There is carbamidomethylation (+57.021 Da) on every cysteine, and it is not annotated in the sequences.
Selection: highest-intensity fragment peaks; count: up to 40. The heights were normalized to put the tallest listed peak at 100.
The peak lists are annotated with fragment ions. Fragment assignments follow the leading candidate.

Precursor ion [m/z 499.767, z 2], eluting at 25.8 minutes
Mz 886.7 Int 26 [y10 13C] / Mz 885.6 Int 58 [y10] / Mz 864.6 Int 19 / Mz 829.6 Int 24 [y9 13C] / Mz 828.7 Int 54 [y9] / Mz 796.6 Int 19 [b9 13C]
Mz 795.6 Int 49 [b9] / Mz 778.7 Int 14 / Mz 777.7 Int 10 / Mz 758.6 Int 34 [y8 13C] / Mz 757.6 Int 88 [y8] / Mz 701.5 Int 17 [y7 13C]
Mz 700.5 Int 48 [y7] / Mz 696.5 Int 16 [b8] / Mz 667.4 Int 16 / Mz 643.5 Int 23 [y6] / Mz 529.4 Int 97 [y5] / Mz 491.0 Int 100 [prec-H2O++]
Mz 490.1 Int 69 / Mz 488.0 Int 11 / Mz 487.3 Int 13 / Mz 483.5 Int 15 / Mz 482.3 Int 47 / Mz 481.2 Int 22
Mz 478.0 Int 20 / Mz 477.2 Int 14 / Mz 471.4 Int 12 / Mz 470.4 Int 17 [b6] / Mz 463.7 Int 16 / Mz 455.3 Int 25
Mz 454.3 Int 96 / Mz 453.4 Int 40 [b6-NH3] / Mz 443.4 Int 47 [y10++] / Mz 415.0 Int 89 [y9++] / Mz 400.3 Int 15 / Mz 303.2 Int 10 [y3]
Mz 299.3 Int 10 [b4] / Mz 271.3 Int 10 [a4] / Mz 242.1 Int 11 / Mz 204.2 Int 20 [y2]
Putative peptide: LGAGGNPEVGK - very high, 99%
Elemental formula: C42H71N13O15
Monoisotopic mass: 997.5193 Da
Intensity explained: 67%
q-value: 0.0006
Observed mass: 997.519 Da

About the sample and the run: Species listed for the study: Mycoplasmoides genitalium G37 and Mycoplasma mycoides subsp. capri str. GM12. Enzymatic digestion was performed using trypsin. Tandem mass spectra were obtained on LTQ Orbitrap Velos Pro. Fragment m/z values are accurate only to about 0.5.